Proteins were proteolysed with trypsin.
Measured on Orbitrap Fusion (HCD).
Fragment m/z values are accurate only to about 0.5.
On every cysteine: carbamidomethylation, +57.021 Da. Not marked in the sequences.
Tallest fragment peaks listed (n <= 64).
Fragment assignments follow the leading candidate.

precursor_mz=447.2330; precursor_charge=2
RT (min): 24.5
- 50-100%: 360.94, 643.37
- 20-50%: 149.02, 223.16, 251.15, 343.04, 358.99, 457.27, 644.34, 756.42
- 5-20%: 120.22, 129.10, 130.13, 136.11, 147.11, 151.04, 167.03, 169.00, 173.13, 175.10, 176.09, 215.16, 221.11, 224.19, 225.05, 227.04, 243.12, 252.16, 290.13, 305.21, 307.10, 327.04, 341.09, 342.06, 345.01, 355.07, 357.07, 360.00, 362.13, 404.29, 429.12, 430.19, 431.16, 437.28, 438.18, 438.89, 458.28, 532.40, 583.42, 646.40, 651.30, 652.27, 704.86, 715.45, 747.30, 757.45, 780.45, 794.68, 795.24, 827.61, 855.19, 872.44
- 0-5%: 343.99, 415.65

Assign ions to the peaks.
175.10 is y1 | 215.16 is y2-NH3 | 223.16 is a2 | 251.15 is b2 | 290.13 is b3-H2O | 437.28 is b4 | 438.18 is parent-H2O²⁺ | 457.27 is y5 | 458.28 is y5 M+1 | 643.37 is y7 | 756.42 is y8 | 757.45 is y8 M+1

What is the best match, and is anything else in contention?
HLGEPAGGR, fairly confident